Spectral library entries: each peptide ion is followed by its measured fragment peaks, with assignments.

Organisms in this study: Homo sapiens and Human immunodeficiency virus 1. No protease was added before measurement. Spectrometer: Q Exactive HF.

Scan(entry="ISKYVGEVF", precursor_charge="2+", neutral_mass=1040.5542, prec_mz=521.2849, peak_mz=[73.084,74.060,79.021,84.044,84.081,86.096,91.054,103.054,104.071,110.071,115.087,119.049,120.081,123.044,129.102,132.102,136.076,143.118,165.055,166.087,171.113,173.103,173.128,182.081,183.149,187.072,191.118,201.123,203.102,207.113,216.134,219.113,229.119,229.155,235.144,240.135,249.160,258.145,261.123,263.139,265.118,265.155,267.134,279.134,283.129,286.140,293.197,302.161,311.146,311.208,320.161,320.172,329.218,357.213,358.198,385.208,391.234,410.276,421.208,440.251,449.203,451.303,474.271,478.266,492.281,535.288,548.271,549.303,559.288,563.355,573.339,577.298,591.351,596.341,602.292,614.350,636.336,646.320,648.372,656.304,664.330,674.318,676.367,678.346,692.323,745.389,749.420,759.404,763.398,777.414,795.378,841.446,848.485,858.474,876.482,928.478,1041.653,1113.498,1255.609,1504.734], int=[3,15,2,7,38,100,3,2,3,15,3,3,98,2,40,4,37,4,14,67,2,2,6,20,2,5,4,11,5,5,4,3,2,11,3,1,1,1,1,5,1,18,4,2,3,9,2,2,3,1,1,9,2,1,3,3,2,1,1,1,6,2,3,3,5,1,2,1,2,2,2,11,5,1,1,1,1,2,3,1,8,1,6,2,1,2,6,5,6,20,2,3,4,2,3,4,2,4,1,1], ann=["","","","imm(E-H2O)","imm(K-NH3)","imm(L/I)","","","","","","","imm(F)","","","","imm(Y)","","","y1","","","a2","","","int(GE)","","b2","","","int(SK)","","int(EV)","","int(YV-CO)","","","","","int(YV)","","y2","","","","int(VGE)","","","","b3-H2O","int(YVG)","","b3","","","int(VGEV)","int(KYV)","","","","int(YVGE)","","b4-H2O","int(SKYV)","b4","","","","","a5","b5-H2O","","b5","","","","","","b6","","","","","","","","a7","b7-H2O","","b7","","y7","a8","b8-H2O","b8","y8","","","",""])
P(correct): 99%